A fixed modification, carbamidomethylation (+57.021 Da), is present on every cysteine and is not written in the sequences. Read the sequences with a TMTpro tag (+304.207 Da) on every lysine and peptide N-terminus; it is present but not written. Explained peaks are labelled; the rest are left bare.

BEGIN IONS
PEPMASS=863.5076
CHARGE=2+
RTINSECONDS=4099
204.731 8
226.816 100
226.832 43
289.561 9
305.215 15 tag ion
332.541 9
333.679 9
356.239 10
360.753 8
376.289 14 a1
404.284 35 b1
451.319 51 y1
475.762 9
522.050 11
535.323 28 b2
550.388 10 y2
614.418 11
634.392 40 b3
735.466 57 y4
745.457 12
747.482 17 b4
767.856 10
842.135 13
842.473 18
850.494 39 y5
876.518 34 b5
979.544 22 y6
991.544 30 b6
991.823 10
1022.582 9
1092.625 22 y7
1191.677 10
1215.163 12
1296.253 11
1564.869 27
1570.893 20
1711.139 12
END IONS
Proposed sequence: VMVLEN[Deamidated]GQVK
Certainty: 99%
Could also be: none
Modifications: deamidation on N6
Formula: C64[13C]14H134N14[15N]4O22S
Theoretical neutral mass: 1724.9992 Da
Precursor error: +0.8 ppm
Explained intensity: 52%
Bond coverage: 8 of 9
Order taken from the database: G7-Q8

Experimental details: The digesting enzyme was trypsin. The instrument in this experiment was Orbitrap Fusion Lumos.